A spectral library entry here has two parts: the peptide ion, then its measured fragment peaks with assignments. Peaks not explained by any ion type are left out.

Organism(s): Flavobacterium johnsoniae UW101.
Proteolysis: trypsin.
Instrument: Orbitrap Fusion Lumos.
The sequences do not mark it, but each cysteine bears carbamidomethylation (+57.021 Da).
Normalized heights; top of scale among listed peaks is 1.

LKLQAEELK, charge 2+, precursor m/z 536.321
129.101[1.00] (y1-H2O), 130.085[0.09] (y1-NH3), 147.112[0.14] (y1), 225.158[0.04] (b2-NH3), 242.148[0.05] (int LQ),
242.185[0.18] (b2), 260.195[0.15] (y2), 330.128[0.05] (int AEE), 355.268[0.07] (b3), 371.227[0.04] (y3-H2O),
389.237[0.05] (y3), 443.210[0.04] (int AEEL), 458.185[0.04] (int QAEE), 479.779[0.19] (y8(2+)), 518.279[0.05] (y4),
589.315[0.12] (y5), 699.362[0.07] (y6-H2O), 700.348[0.09] (y6-NH3), 717.372[0.16] (y6), 812.444[0.06] (b7),
830.456[0.70] (y7), 958.550[0.04] (y8)
Confidence: very strong, 99%

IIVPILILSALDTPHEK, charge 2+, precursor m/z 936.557
199.179[0.65] (a2), 227.174[1.00] (b2), 324.227[0.85] (int PIL), 437.309[0.28] (int PILI), 510.265[1.00] (y4),
839.420[0.29] (y7), 910.459[0.33] (y8), 997.489[0.77] (y9), 1110.574[0.32] (y10), 1111.573[0.38] (y10+i),
1223.662[0.32] (y11)
Confidence: very strong, 99%

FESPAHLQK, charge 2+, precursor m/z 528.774
102.054[0.05] (E immonium), 110.070[0.07] (H immonium), 120.080[0.96] (F immonium), 129.101[0.11] (y1-H2O), 130.085[0.07] (y1-NH3),
147.112[0.14] (y1), 185.091[0.05] (int SP), 249.122[1.00] (a2), 251.150[0.06] (int HL), 257.160[0.04] (y2-H2O),
258.144[0.08] (y2-NH3), 275.170[0.07] (y2), 277.117[0.68] (b2), 306.155[0.08] (int PAH), 346.138[0.04] (b3-H2O),
347.204[0.18] (y6(2+)), 364.148[0.10] (b3), 381.715[0.08] (y7-H2O(2+)), 388.254[0.10] (y3), 390.720[0.22] (y7(2+)),
393.186[0.12] (int SPAH), 419.239[0.10] (int PAHL), 446.236[0.06] (y8-H2O(2+)), 525.312[0.26] (y4), 547.296[0.08] (int PAHLQ),
596.349[0.13] (y5), 693.401[0.60] (y6), 762.422[0.07] (y7-H2O), 780.432[0.90] (y7), 891.463[0.08] (y8-H2O),
909.474[0.17] (y8)
Confidence: very strong, 99%

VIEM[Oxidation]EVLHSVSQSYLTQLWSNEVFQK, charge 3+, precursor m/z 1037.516
159.090[0.19] (W immonium), 185.164[0.60] (a2), 213.158[0.21] (b2), 216.097[0.17] (int SQ), 230.112[0.33] (int TQ),
244.092[0.15] (int NE), 257.159[0.24] (y2-H2O), 258.143[0.31] (y2-NH3), 275.169[0.27] (y2), 276.133[0.29] (int FQ),
277.084[0.17] (int EM[Oxidation]), 331.123[0.27] (int SNE), 343.159[0.29] (int NEV), 343.196[0.38] (int LTQ), 387.200[0.16] (int LWS),
422.237[1.00] (y3), 430.190[0.22] (int SNEV), 517.202[0.29] (int WSNE), 521.305[0.41] (y4), 618.276[0.21] (b5),
650.348[0.13] (y5), 717.343[0.19] (b6), 719.350[0.32] (b13-H2O(2+)), 764.391[0.14] (y6), 851.419[0.66] (y7),
967.484[0.14] (b8), 1020.476[0.20] (y8-NH3), 1054.516[0.34] (b9), 1135.570[0.35] (b10-H2O), 1150.578[0.20] (y9),
1151.582[0.20] (y9+i), 1153.583[0.40] (b10), 1240.621[0.22] (b11), 1379.676[0.13] (y11), 1437.693[0.18] (b13-H2O),
1438.695[0.23] (b13-H2O+i), 1455.704[0.15] (b13)
Confidence: very strong, 99%